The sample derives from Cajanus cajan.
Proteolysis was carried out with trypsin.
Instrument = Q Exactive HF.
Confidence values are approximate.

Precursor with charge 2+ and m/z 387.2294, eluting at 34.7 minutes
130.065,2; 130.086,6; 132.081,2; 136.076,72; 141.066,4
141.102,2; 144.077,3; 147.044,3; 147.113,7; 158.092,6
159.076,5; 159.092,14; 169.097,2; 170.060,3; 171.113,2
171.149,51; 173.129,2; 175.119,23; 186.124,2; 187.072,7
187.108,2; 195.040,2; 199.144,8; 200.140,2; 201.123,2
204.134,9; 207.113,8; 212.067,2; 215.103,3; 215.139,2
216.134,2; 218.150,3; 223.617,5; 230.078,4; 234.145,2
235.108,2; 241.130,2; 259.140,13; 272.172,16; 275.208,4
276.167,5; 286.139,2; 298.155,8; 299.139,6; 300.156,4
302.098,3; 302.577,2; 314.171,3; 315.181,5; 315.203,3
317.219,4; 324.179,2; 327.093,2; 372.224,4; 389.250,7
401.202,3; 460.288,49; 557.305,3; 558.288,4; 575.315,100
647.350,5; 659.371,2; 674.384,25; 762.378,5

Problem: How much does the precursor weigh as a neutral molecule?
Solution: The calculation (m/z − 1.00728) × 2 returns 772.444 Da.

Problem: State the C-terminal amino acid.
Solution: Arginine, written R.

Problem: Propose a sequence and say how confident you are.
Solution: VVDALTR (prob. 99%)

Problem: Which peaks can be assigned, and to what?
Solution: y1 at 175.119, y2 at 276.167, y3 at 389.250, y4 at 460.288, y5 at 575.315, y6 at 674.384, b2 at 199.144, b3 at 314.171, y1-NH3 at 158.092, y2-NH3 at 259.140, y3-NH3 at 372.224, y5-H2O at 557.305, y5-NH3 at 558.288, a2 at 171.149, internal DA-CO at 159.076, internal DA at 187.072, internal VD-CO at 187.108, internal VD at 215.103, internal LT at 215.139, internal VDA at 286.139, internal DAL at 300.156, internal DALT at 401.202

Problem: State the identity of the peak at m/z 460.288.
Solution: m/z 460.288 is labelled y4, which refers to the last 4 residues (ALTR), charge 1+.

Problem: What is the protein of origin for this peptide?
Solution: 3-dehydroquinate synthase, chloroplastic (KK1_012908, A0A151THT1), residues 251 to 257 (other genes whose proteins hold it: 2).

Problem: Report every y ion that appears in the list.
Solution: y1, y2, y3, y4, y5 and y6.

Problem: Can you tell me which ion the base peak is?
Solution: For m/z 575.315, the assignment is y5: the last 5 residues (DALTR), charge 1+.